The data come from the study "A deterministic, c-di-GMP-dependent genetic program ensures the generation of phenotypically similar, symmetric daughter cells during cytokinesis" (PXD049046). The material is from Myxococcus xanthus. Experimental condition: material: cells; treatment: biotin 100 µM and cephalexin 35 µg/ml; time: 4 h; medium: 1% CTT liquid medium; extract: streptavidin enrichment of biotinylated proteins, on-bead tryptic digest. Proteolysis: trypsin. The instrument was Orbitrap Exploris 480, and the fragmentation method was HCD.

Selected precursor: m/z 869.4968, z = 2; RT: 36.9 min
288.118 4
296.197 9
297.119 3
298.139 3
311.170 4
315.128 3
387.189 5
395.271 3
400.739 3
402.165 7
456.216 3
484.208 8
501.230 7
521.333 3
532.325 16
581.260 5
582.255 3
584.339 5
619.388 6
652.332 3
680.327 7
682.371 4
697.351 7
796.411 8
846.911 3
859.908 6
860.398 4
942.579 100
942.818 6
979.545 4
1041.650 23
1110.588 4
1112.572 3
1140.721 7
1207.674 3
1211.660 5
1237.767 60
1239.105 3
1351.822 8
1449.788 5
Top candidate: VSEANPVVPTLVPLFR (prob. 90%)
Modified residues: none; Calculated monoisotopic mass: 1736.9825 Da; Precursor mass error: -2.0 ppm; Explained intensity: 81%; Backbone bonds with an ion: 6 of 15; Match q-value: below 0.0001; Protein: NADH-quinone oxidoreductase subunit C (nuoC, A0A4Y6CT84); Location: 89-104; Protein's organism: Myxococcus xanthus
Labelled peaks: y_8 at 942.579; y_11 at 1237.767; y_9 at 1041.650; y_4 at 532.325; int. PVV at 296.197; b_5-NH3 at 484.208; b_8 at 796.411; y_12 at 1351.822; int. SEAN at 402.165; b_7-NH3 at 680.327; y_10 at 1140.721; b_7 at 697.351; b_5 at 501.230; y_11 2+ at 619.388; b_6-NH3 at 581.260; b_4 at 387.189; int. SEA at 288.118; int. NPV at 311.170; int. EAN-H2O at 297.119; y_9 2+ at 521.333; b_3-H2O at 298.139; int. EAN at 315.128